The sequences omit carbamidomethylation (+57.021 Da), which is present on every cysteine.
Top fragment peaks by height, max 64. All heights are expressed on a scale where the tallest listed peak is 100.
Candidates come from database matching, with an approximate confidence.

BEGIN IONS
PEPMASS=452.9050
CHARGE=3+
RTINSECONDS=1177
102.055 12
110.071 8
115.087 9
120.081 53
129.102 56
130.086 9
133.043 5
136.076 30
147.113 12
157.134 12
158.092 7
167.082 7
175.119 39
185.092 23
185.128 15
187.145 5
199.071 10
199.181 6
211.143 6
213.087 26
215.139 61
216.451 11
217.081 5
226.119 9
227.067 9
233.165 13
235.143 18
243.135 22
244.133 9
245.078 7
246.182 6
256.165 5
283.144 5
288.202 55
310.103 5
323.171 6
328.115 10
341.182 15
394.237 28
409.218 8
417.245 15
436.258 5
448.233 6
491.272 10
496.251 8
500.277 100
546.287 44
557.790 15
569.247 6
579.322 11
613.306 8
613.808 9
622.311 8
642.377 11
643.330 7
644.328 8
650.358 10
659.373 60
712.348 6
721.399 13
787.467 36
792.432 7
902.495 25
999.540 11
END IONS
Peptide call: IEDPDKLEEIR
Estimated probability: 0.99
PTMs: none
Error: -0.1 ppm
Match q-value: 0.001
Source protein: T-complex protein 1, alpha subunit (H312_01621, A0A059F1W6)
Peak labels: 102.06 (imm E) | 158.09 (y1-NH3) | 175.12 (y1) | 185.09 (DP-CO internal) | 213.09 (DP internal) | 215.14 (a2) | 217.08 (ED-CO internal) | 227.07 (ED-H2O internal) | 243.14 (b2) | 245.08 (ED internal) | 288.20 (y2) | 328.12 (DPD internal) | 341.18 (PDK internal) | 394.24 (y6++) | 417.25 (y3) | 491.27 (y8-H2O++) | 500.28 (y8++) | 546.29 (y4) | 557.79 (y9++) | 613.31 (y10-H2O++) | 613.81 (y10-H2O++ 13C) | 622.31 (y10++) | 659.37 (y5) | 712.35 (PDKLEE internal) | 787.47 (y6) | 902.50 (y7) | 999.54 (y8)

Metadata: Origin (species): Anncaliia algerae. Recorded for this sample: material: purified polar tubes from germinated spores; extract: 2.5% SDS extract. Proteolytic enzyme: trypsin. Run on Q Exactive HF, fragmented with HCD.